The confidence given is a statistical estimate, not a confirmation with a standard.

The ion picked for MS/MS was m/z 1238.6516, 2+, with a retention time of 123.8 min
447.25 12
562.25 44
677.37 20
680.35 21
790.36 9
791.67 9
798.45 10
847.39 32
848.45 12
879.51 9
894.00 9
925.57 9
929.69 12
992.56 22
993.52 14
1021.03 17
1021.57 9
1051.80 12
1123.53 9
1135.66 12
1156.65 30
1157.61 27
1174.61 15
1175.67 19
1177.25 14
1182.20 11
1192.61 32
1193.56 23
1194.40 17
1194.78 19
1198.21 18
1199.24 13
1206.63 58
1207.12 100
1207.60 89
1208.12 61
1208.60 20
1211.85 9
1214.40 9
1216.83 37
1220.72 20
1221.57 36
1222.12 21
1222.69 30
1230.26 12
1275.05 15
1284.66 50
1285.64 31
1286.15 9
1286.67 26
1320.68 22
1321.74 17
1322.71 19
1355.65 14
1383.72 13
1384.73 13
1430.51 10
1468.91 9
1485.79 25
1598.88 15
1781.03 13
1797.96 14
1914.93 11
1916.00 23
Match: (itraq8)-IM(ox)DQAITVGAPVIGLN(deam)DSGGAR
Chance of being right: 99%
Chemical formula: C98[13C]7H178N29[15N]O36S
Backbone bonds with an ion: 11 of 21
Order not fixed by the main ion series: I1-D3, Q4-A5, G9-A10, P11-I13, S18-R22
Labelled peaks: {"447.25": "y5", "562.25": "y6", "677.37": "y7", "680.35": "b3", "790.36": "y8", "847.39": "y9", "848.45": "y9 13C", "879.51": "b5", "992.56": "b6", "993.52": "b6 13C", "1021.03": "y21-18^2", "1156.65": "y12", "1157.61": "y12 13C", "1174.61": "b8-18", "1175.67": "b8-17", "1192.61": "b8", "1193.56": "b8 13C", "1284.66": "y14", "1285.64": "y14 13C", "1320.68": "b10", "1321.74": "b10 13C", "1383.72": "y15", "1384.73": "y15 13C", "1914.93": "b16"}

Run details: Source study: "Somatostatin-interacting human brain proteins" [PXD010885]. The sample material stems from Homo sapiens. The enzyme used for digestion was trypsin. The instrument in this experiment was Orbitrap Fusion ETD; ions were fragmented by CID. Fragment tolerance: 0.5 m/z.